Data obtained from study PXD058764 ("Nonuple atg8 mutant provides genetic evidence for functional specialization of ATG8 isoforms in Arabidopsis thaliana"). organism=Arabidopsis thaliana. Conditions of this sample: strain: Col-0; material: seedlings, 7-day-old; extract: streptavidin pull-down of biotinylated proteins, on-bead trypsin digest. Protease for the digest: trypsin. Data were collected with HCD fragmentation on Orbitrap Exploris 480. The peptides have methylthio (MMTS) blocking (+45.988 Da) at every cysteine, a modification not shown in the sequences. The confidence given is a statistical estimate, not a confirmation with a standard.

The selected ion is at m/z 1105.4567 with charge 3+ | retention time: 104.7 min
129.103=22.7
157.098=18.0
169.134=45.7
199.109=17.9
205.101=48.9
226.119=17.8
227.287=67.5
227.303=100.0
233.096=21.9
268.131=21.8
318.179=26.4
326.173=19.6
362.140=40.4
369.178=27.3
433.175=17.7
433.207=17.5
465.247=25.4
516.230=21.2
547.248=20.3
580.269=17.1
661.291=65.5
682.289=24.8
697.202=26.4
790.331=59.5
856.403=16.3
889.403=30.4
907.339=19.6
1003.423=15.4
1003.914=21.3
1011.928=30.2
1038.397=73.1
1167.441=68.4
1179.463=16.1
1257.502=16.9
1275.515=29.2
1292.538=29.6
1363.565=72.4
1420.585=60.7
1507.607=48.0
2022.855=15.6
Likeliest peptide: TMEACDPLGNTLPTSTESGPVECVENNDGNK
Conf.: 99%
Other contenders: nothing close
Chemical formula: C131H212N36O54S5; Theoretical neutral mass: 3313.3553 Da; Error: -2.1 ppm; Explained intensity: 71%; Backbone bonds with an ion: 18 of 30; Residues the ladder does not order: T1-M2, C5-D6, P7-L8, G9-T11, P13-E17, P20-V21, G29-K31
Peak identities: 318.179 [y_3] | 433.207 [y_4] | 547.248 [y_5] | 661.291 [y_6] | 790.331 [y_7] | 889.403 [y_8] | 1038.397 [y_9] | 1167.441 [y_10] | 1363.565 [y_12] | 682.289 [y_12(2+)] | 1420.585 [y_13] | 1507.607 [y_14] | 2022.855 [y_19] | 1011.928 [y_19(2+)] | 233.096 [b_2] | 362.140 [b_3] | 433.175 [b_4] | 697.202 [b_6] | 907.339 [b_8] | 1179.463 [b_11] | 1292.538 [b_12] | 129.103 [y_1-H2O] | 1003.423 [y_19-NH3(2+)] | 1275.515 [b_12-NH3] | 205.101 [a_2] | 199.109 [internal PT] | 326.173 [internal DPL] | 516.230 [internal PTSTE]